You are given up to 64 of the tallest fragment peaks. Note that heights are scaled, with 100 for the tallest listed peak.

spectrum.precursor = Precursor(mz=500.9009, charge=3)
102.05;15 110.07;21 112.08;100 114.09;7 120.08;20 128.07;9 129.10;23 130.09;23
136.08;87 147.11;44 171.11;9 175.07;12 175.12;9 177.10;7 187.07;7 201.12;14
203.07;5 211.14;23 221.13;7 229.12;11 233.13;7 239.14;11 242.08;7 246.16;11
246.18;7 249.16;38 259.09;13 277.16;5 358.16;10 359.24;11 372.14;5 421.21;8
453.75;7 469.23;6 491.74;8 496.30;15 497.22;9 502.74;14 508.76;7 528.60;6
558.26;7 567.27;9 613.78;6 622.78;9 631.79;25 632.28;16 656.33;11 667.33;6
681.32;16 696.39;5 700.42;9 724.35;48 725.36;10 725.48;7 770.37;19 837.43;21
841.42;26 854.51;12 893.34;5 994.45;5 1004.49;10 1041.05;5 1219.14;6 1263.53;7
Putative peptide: [+42.0106]-PVEEYANC[+57.0215]HLAR (99%)
Modified residues: acetylation on the N-terminus and carbamidomethylation on C8
Calculated monoisotopic mass: 1499.6827 Da
Mass error: -1.2 ppm
Share of listed intensity explained: 55%
Bonds covered: 11 of 11
Order not shown by the fragments: none
Interpreted peaks:
102.05;15[immonium E] 110.07;21[immonium H] 112.08;100[a(1)] 114.09;7[?] 120.08;20[?] 128.07;9[?] 129.10;23[?] 130.09;23[?]
136.08;87[immonium Y] 147.11;44[?] 171.11;9[?] 175.07;12[?] 175.12;9[y(1)] 177.10;7[?] 187.07;7[?] 201.12;14[int(VE-CO)]
203.07;5[?] 211.14;23[a(2)] 221.13;7[b(2)-H2O] 229.12;11[int(VE)] 233.13;7[?] 239.14;11[b(2)] 242.08;7[?] 246.16;11[y(2)]
246.18;7[?] 249.16;38[?] 259.09;13[int(EE)] 277.16;5[?] 358.16;10[int(VEE)] 359.24;11[y(3)] 372.14;5[?] 421.21;8[y(7)++]
453.75;7[?] 469.23;6[a(4)] 491.74;8[?] 496.30;15[y(4)] 497.22;9[b(4)] 502.74;14[y(8)++] 508.76;7[?] 528.60;6[?]
558.26;7[y(9)-H2O++] 567.27;9[y(9)++] 613.78;6[?] 622.78;9[y(10)-H2O++] 631.79;25[y(10)++] 632.28;16[?] 656.33;11[y(5)] 667.33;6[?]
681.32;16[y(11)++] 696.39;5[?] 700.42;9[?] 724.35;48[?] 725.36;10[?] 725.48;7[?] 770.37;19[y(6)] 837.43;21[?]
841.42;26[y(7)] 854.51;12[?] 893.34;5[?] 994.45;5[?] 1004.49;10[y(8)] 1041.05;5[?] 1219.14;6[?] 1263.53;7[?]

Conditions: The sample derives from Homo sapiens. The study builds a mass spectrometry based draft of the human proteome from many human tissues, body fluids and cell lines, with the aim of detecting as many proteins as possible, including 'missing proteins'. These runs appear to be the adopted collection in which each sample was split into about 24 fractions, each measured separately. Peptides were generated by digestion with trypsin. The data were collected using HCD fragmentation.